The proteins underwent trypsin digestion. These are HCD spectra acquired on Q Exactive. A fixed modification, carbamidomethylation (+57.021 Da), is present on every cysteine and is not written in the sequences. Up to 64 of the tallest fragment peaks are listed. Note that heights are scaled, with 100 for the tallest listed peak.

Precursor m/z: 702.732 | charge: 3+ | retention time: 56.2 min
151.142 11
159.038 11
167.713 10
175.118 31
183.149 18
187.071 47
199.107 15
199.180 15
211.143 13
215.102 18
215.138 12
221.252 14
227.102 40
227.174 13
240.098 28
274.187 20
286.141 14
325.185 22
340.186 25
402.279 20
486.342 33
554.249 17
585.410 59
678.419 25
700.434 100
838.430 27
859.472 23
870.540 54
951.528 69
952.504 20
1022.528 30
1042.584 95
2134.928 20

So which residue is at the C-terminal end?
Arginine, i.e. R.

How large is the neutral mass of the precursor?
2105.174 Da, obtained as 3 × (m/z − 1.00728).

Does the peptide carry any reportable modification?
No, nothing to report.

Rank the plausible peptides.
#1 DASPLKPEIIGDGLDVLVVR [0.99]

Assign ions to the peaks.
- 175.118: y1
- 183.149: int(PL-CO)
- 187.071: b2
- 199.107: int(PE-CO)
- 199.180: int(II-CO)
- 211.143: int(PL)
- 215.102: int(DV)
- 227.102: int(PE)
- 227.174: int(II)
- 274.187: y2
- 286.141: int(IGD)
- 340.186: int(PEI)
- 486.342: y4
- 585.410: y5
- 678.419: int(PLKPEI)
- 700.434: y6
- 838.430: b8
- 870.540: y8
- 951.528: b9
- 1042.584: y10

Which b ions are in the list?
b2, b8 and b9.

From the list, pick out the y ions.
y1, y2, y4, y5, y6, y8 and y10.